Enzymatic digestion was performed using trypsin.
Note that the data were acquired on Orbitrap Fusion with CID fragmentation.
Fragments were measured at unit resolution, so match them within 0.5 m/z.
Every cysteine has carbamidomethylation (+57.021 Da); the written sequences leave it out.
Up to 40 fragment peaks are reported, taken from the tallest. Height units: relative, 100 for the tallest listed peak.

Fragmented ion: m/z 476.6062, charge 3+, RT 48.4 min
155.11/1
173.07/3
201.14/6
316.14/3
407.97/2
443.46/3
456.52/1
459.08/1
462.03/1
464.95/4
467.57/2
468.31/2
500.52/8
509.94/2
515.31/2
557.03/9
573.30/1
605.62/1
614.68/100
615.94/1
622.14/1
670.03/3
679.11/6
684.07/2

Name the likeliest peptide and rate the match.
AEDLNAAVIDLKR
Match probability: 0.99
Also possible: none

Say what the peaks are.
173.07 a2, 201.14 b2, 316.14 b3, 443.46 y8 2+, 500.52 y9 2+, 557.03 y10 2+, 614.68 y11 2+, 670.03 y12-H2O 2+, 679.11 y12 2+

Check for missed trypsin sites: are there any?
Yes, 1: after K12.

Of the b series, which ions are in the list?
b2 and b3.

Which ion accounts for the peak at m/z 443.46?
Assignment for m/z 443.46: y8 2+, i.e. the last 8 residues (AAVIDLKR), charge 2+.